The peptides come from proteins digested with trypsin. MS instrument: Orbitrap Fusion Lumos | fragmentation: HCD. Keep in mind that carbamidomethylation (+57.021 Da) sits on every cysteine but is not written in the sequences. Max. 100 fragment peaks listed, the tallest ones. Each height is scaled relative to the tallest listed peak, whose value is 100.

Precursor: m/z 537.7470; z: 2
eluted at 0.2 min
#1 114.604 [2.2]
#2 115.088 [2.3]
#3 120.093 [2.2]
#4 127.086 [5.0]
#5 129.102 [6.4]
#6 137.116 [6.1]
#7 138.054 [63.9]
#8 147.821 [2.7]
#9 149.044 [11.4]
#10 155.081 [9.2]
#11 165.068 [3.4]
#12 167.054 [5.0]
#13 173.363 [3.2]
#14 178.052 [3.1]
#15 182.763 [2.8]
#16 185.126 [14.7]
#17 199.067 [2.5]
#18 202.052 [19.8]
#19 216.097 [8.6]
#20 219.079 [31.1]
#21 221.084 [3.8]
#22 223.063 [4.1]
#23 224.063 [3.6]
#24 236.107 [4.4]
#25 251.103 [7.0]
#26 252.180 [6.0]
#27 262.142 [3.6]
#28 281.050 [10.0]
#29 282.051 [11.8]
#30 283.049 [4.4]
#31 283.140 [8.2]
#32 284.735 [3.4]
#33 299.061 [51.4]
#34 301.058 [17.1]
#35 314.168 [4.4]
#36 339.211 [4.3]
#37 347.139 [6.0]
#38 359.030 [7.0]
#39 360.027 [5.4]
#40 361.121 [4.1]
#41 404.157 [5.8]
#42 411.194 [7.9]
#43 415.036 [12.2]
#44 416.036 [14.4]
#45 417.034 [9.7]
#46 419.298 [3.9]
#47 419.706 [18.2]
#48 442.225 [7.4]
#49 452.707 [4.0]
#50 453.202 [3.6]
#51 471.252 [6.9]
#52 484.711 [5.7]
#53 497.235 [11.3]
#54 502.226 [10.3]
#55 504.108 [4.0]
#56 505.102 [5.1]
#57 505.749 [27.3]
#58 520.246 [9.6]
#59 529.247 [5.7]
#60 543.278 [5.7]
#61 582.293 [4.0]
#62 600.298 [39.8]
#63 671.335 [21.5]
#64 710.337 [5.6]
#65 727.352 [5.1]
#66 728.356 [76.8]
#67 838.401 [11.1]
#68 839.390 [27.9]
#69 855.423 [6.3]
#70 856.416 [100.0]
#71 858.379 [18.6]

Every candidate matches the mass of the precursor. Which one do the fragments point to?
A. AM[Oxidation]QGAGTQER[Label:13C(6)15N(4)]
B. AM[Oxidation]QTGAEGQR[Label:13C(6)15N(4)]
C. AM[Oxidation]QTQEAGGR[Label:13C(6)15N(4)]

Answer: A
Matched ions (b and y): 12 for A, 6 for B and 6 for C.

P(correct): 0.99
Interpreted peaks:
856.42	y8
728.36	y7
600.30	y5
219.08	b2
839.39	y8-NH3
505.75	precursor-CH4SO++
671.34	y6
419.71	y8-H2O++
185.13	y1
838.40	y8-H2O
502.23	y9++
155.08	b2-CH4SO
283.14	b3-CH4SO
442.23	y3
347.14	b3
404.16	b4
543.28	y4
710.34	y7-H2O
314.17	y2
582.29	y5-H2O